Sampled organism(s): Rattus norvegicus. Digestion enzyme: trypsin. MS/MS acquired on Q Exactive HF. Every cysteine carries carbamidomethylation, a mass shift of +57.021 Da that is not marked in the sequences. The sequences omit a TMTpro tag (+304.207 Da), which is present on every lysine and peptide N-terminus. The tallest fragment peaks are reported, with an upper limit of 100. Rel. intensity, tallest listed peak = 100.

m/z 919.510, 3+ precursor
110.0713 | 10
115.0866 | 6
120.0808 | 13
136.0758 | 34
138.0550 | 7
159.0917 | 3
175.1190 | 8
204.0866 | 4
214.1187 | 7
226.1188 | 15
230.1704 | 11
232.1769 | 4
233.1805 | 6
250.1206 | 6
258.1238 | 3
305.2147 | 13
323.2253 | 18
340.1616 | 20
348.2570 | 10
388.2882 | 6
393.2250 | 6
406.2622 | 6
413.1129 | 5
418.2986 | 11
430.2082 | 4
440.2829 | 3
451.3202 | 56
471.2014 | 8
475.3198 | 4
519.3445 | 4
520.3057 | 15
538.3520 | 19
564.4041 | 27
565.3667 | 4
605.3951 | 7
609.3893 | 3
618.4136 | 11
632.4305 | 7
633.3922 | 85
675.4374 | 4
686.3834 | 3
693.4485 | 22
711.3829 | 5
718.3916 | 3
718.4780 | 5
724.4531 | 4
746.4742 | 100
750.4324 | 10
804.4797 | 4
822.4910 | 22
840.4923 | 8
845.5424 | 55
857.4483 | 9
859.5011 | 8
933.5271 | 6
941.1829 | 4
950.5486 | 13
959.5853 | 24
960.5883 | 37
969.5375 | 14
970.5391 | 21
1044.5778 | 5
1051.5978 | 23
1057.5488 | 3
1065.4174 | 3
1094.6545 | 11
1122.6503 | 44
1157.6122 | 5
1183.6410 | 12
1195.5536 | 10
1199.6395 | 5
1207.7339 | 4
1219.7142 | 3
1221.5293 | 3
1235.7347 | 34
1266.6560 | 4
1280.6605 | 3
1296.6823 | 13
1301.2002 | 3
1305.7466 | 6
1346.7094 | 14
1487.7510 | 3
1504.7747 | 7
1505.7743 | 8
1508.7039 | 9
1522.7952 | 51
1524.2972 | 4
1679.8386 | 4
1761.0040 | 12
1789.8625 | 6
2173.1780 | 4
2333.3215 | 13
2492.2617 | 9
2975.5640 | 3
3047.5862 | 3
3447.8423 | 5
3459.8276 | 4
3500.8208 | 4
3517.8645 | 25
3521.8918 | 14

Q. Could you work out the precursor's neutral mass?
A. 2755.508 Da, found by subtracting 1.00728 from the m/z and multiplying the difference by 3.

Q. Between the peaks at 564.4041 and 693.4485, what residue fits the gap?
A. Taking the difference yields 129.0444, in agreement with glutamate (E), residue mass 129.0426.

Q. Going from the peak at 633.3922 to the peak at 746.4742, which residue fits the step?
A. The gap is 113.0820, which matches leucine or isoleucine (L/I), residue mass 113.0841.

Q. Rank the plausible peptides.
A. TNLIVNYLPQNMTQEELK
Posterior probability: 99%
Close rivals: nothing close

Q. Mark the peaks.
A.
  746.4742 b4
  633.3922 b3
  451.3202 y1
  845.5424 b5
  1122.6503 b7
  136.0758 imm. Y
  1235.7347 b8
  564.4041 y2
  959.5853 b6
  1051.5978 y6
  822.4910 y4
  693.4485 y3
  340.1616 int(PQN)
  226.1188 int(PQ)
  520.3057 b2
  1296.6823 y8
  950.5486 y5
  305.2147 whole tag
  1094.6545 a7
  471.2014 int(PQNM)
  1505.7743 y10-NH3 iso1
  605.3951 a3
  214.1187 int(VN)
  1504.7747 y10-NH3
  406.2622 b1
  933.5271 y5-NH3
  718.4780 a4
  1207.7339 a8
  804.4797 y4-H2O
  675.4374 y3-H2O

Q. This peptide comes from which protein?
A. ELAV-like protein (rCG_53485, A6JRF8), residues 39 to 56; the same sequence is also encoded elsewhere (other genes: 1).

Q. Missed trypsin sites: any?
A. No.

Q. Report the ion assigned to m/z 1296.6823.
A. mz=1296.6823; ion=y8; description=the last 8 residues (NMTQEELK), charge 1+